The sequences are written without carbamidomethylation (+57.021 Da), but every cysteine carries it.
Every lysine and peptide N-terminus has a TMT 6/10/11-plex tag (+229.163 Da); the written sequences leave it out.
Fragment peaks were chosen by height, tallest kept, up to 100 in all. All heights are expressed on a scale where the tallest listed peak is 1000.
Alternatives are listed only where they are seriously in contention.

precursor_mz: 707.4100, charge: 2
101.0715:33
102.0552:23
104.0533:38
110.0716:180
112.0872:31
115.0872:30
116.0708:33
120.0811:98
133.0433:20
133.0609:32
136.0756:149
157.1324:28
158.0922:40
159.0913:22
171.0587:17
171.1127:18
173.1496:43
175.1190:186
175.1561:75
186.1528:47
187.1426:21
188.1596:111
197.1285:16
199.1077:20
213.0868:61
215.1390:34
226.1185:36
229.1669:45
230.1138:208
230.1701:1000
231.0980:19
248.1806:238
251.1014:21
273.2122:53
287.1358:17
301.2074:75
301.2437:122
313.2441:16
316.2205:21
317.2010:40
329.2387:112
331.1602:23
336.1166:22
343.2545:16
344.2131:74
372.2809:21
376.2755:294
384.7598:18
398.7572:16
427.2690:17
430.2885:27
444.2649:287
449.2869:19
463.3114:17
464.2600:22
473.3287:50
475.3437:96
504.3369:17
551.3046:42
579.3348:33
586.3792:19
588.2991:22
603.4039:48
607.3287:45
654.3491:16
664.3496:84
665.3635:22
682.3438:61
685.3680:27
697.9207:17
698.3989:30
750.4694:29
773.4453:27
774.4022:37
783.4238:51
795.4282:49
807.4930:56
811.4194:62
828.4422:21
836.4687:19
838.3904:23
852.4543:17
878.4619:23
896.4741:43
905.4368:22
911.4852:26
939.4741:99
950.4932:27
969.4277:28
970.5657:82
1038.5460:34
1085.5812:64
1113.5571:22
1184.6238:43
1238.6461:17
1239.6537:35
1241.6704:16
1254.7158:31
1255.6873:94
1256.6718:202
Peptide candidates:
  VDYGFQVK (high, 99%)
Mods: only the fixed ones
Calculated monoisotopic mass: 1412.8069 Da
Intensity explained: 46%
Bond coverage: 7 of 7
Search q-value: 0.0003
Ions assigned:
376.2755 → y1
475.3437 → y2
603.4039 → y3
750.4694 → y4
807.4930 → y5
1085.5812 → y7
329.2387 → b1
444.2649 → b2
607.3287 → b3
664.3496 → b4
811.4194 → b5
939.4741 → b6
1038.5460 → b7
586.3792 → y3-NH3
301.2437 → a1
579.3348 → a3
783.4238 → a5
911.4852 → a6
698.3989 → parent-H2O++
336.1166 → int(DYG)
101.0715 → Imm-Q
120.0811 → Imm-F
136.0756 → Imm-Y
230.1701 → intact tag

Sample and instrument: The sample analysed here came from Bos taurus. Proteolysis was carried out with trypsin. Instrument of acquisition: Q Exactive.